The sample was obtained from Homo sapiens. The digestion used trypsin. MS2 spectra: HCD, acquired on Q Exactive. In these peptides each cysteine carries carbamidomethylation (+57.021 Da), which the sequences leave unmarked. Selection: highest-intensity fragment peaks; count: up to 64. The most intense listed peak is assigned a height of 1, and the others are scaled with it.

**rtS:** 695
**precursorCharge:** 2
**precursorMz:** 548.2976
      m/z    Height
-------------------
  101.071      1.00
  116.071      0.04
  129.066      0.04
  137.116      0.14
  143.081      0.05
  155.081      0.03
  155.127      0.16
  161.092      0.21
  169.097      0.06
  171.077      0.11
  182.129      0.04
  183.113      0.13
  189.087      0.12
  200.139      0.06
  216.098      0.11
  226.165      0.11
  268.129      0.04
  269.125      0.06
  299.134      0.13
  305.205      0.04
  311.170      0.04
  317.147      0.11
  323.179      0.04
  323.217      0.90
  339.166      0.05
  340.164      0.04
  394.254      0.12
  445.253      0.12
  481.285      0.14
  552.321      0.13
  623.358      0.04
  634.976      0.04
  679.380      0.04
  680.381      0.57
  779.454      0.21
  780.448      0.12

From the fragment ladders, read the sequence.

Taking the precursor at m/z 548.2976 with its charge of 2+, we get a neutral mass of 1094.581 Da.

y fragments, read from the C-terminus, starting with one water and one proton (19.018):
y1 155.127: +136.109 = K(+8.01)
y2 226.165: +71.038 = A
y3 323.217: +97.052 = P
y4 394.254: +71.037 = A
y5 481.285: +87.031 = S
y6 552.321: +71.036 = A
y7 623.358: +71.037 = A
y8 680.381: +57.023 = G
y9 779.454: +99.073 = V
From the final y ion to the whole peptide (MH+): 316.13 = a gap that could be C(+57.02) + R

The b series is read from the N-terminus and starts from a proton (1.007):
b2 189.087: +188.080 = a gap that could be G + M, or S + T
b3 317.147: +128.060 = Q

Sequence with mass gaps: <188.080>QVGAASAPAK(+8).

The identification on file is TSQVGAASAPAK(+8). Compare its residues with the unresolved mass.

188.080 Da is TS, whose residues add up to 188.080.
Total: 1094.581 Da calculated, 1094.581 Da from the precursor.

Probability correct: 0.99
Annotated peaks: 101.071 = Imm-Q, 129.066 = int(GA), 137.116 = y(1)-H2O, 143.081 = int(AA), 155.127 = y(1), 161.092 = a(2), 169.097 = int(AP), 171.077 = b(2)-H2O, 189.087 = b(2), 216.098 = int(SQ), 226.165 = y(2), 299.134 = b(3)-H2O, 305.205 = y(3)-H2O, 317.147 = b(3), 323.217 = y(3), 394.254 = y(4), 445.253 = y(10)-H2O²⁺, 481.285 = y(5), 552.321 = y(6), 623.358 = y(7), 680.381 = y(8), 779.454 = y(9)